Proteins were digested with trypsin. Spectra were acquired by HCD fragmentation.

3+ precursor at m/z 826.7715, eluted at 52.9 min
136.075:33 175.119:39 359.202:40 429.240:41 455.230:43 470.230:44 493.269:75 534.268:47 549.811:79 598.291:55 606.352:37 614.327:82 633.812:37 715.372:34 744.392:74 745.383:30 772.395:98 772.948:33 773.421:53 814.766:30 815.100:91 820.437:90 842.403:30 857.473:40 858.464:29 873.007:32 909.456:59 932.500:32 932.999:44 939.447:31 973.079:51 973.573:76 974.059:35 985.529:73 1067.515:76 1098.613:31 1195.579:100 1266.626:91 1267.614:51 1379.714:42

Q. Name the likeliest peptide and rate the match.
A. [Acetyl]-SKSEASLLQLLAGAGTHGTPSAPSR
ID confidence: very high, 99%
Other contenders: none

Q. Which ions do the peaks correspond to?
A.
  175.119 y1 +R
  359.202 y3 +PS
  614.327 y6 +PSA
  715.372 y7 +T
  772.395 y8 +G
  909.456 y9 +H
  455.230 y9 2+
  1067.515 y11 +GT
  534.268 y11 2+
  1195.579 y13 +GA
  598.291 y13 2+
  1266.626 y14 +A
  633.812 y14 2+
  1379.714 y15 +L
  745.383 b7
  858.464 b8 +L
  932.999 b19 2+

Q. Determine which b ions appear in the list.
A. b7, b8 and b19.

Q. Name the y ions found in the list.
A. y1, y3, y6, y7, y8, y9, y11, y13, y14 and y15.